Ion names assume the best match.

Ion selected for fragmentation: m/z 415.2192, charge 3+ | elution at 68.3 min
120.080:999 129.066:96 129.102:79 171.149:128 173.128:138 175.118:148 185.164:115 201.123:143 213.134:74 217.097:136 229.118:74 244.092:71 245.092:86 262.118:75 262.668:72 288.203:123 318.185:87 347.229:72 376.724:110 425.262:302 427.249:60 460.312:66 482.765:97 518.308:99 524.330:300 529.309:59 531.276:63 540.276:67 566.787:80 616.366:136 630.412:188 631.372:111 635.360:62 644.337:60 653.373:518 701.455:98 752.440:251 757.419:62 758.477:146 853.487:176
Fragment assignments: 175.118 = y1 +R, 288.203 = y2 +I, 425.262 = y3 +H, 213.134 = y3²⁺, 524.330 = y4 +V, 262.668 = y4²⁺, 653.373 = y5 +E, 752.440 = y6 +V, 376.724 = y6²⁺, 853.487 = y7 +T, 427.249 = y7²⁺, 262.118 = b2 +FN, 635.360 = y5-H2O, 318.185 = y5-H2O²⁺, 482.765 = y8-H2O²⁺, 540.276 = y9-NH3²⁺, 245.092 = b2-NH3, 173.128 = internal TV-CO, 201.123 = internal TV, 229.118 = internal VE, 244.092 = internal NE, 120.080 = imm(F)
Peptide: FNETVEVHIR
Confidence: 0.99
PTMs: none; Error: +0.1 ppm; Source protein: Large ribosomal subunit protein uL1 (rplA, A0ABV1D9S0); Protein's organism: Enterocloster hominis

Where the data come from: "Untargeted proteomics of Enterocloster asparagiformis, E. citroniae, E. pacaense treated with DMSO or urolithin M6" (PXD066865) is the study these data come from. Conditions of this sample: material: cell lysate; treatment: vehicle (DMSO); time: 4 h. Cleavage enzyme: trypsin. The peptides were measured on Orbitrap Fusion.